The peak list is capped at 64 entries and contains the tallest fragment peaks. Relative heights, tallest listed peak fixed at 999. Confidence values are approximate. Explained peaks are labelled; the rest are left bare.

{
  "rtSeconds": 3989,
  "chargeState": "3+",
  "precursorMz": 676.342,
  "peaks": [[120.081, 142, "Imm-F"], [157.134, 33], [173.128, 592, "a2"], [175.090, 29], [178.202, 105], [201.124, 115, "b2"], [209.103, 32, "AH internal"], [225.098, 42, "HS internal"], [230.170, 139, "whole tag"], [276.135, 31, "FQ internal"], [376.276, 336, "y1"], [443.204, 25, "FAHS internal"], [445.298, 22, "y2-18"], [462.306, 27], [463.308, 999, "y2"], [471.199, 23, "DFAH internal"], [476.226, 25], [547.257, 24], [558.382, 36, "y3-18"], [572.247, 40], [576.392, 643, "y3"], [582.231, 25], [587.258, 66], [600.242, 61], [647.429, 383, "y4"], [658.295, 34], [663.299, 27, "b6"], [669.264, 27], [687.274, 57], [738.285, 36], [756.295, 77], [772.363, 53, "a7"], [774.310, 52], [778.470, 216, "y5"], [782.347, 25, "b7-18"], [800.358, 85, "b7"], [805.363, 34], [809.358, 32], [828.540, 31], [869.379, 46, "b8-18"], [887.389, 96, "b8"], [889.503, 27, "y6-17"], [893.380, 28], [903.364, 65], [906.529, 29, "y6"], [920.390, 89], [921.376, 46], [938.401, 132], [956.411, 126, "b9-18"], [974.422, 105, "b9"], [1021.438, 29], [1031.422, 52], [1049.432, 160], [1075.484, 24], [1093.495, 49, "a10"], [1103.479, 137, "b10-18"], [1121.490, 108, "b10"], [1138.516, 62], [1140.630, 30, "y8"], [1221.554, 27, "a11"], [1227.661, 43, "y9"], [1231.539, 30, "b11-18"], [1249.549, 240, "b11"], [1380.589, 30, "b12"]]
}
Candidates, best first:
- SIEDFAHSSFQMALSK(tmt): 99%
Formula: C87[13C]4H140N21[15N]O28S
Intensity explained: 77%
Bond coverage: 11 of 15
Protein match: Isocitrate dehydrogenase [NADP] cytoplasmic (Idh1, O88844)
Position in protein: 188-203
Residues the ladder does not order: S1-I2, E3-A6

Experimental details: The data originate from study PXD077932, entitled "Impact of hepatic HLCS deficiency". This sample is of Mus musculus origin. The sample: run type: fraction series; material: liver; genotype: Hlcs floxed; time: 24 h fasted; tmt mix: eGFP-injected control and iCre-injected Hlcs liver knockout; fraction: 6. Protein cleavage by trypsin. MS2 spectra: HCD, acquired on Orbitrap Fusion Lumos.